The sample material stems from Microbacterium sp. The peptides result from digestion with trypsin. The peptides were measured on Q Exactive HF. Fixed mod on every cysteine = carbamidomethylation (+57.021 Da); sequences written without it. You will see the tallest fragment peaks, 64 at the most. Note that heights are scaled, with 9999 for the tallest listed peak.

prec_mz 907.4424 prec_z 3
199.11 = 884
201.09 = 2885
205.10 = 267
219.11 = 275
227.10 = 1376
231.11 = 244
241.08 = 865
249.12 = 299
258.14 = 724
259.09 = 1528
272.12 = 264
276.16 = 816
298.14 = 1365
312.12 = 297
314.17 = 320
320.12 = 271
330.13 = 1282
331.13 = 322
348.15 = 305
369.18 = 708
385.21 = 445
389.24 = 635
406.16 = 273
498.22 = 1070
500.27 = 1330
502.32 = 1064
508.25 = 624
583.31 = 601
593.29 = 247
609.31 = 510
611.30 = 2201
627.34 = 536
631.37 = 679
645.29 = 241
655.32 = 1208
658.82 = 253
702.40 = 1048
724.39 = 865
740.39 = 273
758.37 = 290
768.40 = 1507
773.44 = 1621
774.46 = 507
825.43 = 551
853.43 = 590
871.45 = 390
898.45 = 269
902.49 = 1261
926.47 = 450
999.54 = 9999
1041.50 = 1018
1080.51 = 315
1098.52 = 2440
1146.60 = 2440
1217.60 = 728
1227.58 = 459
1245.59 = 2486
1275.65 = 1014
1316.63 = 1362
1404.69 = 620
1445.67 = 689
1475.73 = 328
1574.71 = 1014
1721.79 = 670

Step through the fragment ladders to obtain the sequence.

A precursor at m/z 907.4424 with charge 3+ means a neutral mass of 2719.305 Da.

y series, C-terminal end first, starting from the mass of water plus a proton (19.018):
y2 276.16: +257.14 = a gap (could be E + K, or R + T, in either order)
y3 389.24: +113.08 = L/I
y4 502.32: +113.08 = L/I
y5 631.37: +129.05 = E
y6 702.40: +71.03 = A
y7 773.44: +71.04 = A
y8 902.49: +129.05 = E
y9 999.54: +97.05 = P
y10 1146.60: +147.06 = F
y11 1275.65: +129.05 = E
y12 1404.69: +129.04 = E
y13 1475.73: +71.04 = A
Gap from the last y ion to MH+: 1244.58 = an unresolved gap

b series, N-terminal residue first, counted from a proton (1.007):
b2 201.09: +200.08 = a gap (could be A + E, in either order)
b ion 508.25: +307.16 = an unresolved gap
b ion 655.32: +147.07 = F
b ion 768.40: +113.08 = L/I
b ion 825.43: +57.03 = G
b ion 926.47: +101.04 = T
b ion 1041.50: +115.03 = D
b ion 1098.52: +57.02 = G
b ion 1245.59: +147.07 = F
b ion 1316.63: +71.04 = A
b ion 1445.67: +129.04 = E
b ion 1574.71: +129.04 = E
b ion 1721.79: +147.08 = F

These singly charged ions give only part of the sequence: [gap 200.08][gap 307.16]FLGTDGFAEEFPEAAELL[gap 257.14]. Read L as L or I.

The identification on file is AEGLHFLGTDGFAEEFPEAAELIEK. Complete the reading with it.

AE weighs 200.080, for the gap of 200.08.
GLH weighs 307.164, for the gap of 307.16.
EK weighs 257.138, for the gap of 257.14.
Calculated mass 2719.302 Da; observed 2719.305 Da.

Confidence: 0.99
Labelled peaks: 999.54 = y9+, 201.09 = b2+, 1245.59 = b12+, 1098.52 = b11+, 1146.60 = y10+, 611.30 = PEAAEL internal, 773.44 = y7+, 259.09 = EE internal, 768.40 = b7+, 227.10 = PE internal, 298.14 = PEA internal, 1316.63 = b13+, 500.27 = y9++, 330.13 = AEE internal, 902.49 = y8+, 655.32 = b6+, 498.22 = PEAAE internal, 502.32 = y4+, 702.40 = y6+, 1041.50 = b10+, 1275.65 = y11+, 1574.71 = b15+, 199.11 = PE-CO internal, 241.08 = EE-H2O internal, 276.16 = y2+, 1217.60 = a12+, 258.14 = y2-H2O+, 369.18 = PEAA internal, 1445.67 = b14+, 631.37 = y5+, 1721.79 = b16+, 389.24 = y3+, 508.25 = b5+, 1404.69 = y12+, 825.43 = b8+, 1227.58 = b12-H2O+, 926.47 = b9+, 385.21 = AAEL internal, 1475.73 = y13+, 314.17 = AEL internal, 1080.51 = b11-H2O+, 348.15 = FAE internal, 312.12 = AEE-H2O internal, 219.11 = FA internal, 406.16 = EEF internal, 320.12 = DGF internal, 205.10 = GF internal, 272.12 = EAA internal, 658.82 = b13++